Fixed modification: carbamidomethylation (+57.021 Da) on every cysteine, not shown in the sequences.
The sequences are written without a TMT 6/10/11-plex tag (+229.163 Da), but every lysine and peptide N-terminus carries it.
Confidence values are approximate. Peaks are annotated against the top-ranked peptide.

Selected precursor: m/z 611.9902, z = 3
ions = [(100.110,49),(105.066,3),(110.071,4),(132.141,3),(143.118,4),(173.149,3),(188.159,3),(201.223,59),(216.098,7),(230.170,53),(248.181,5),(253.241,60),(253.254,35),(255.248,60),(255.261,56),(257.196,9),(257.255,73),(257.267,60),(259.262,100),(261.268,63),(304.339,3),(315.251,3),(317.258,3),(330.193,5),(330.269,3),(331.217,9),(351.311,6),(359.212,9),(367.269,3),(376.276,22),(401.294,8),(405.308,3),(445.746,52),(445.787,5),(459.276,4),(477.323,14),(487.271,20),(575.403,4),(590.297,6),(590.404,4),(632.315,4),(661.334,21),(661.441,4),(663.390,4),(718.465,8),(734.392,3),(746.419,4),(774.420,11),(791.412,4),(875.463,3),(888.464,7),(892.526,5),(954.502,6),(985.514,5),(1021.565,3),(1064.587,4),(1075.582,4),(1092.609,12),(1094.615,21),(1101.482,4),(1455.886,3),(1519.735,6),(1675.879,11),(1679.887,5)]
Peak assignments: 110.071 (immonium H); 230.170 (cleaved tag); 331.217 (a1); 359.212 (b1); 459.276 (a3); 487.271 (b3); 734.392 (y8); 791.412 (y9); 888.464 (y10); 985.514 (y11)
Putative peptide: EGAPHQPPGGGPPGPPR
Posterior probability: 90%
Matched intensity: 11%
Bond coverage: 6 of 16
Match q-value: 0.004
Order not fixed by the main ion series: G2-A3, P4-Q6, G10-R17

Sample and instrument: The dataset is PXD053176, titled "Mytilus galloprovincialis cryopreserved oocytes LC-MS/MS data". Sample from Mytilus galloprovincialis. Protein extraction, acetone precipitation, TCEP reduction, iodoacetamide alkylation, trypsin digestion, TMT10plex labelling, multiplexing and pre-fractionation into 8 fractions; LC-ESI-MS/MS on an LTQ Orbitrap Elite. Digest: trypsin. For these measurements the instrument was LTQ Orbitrap Elite.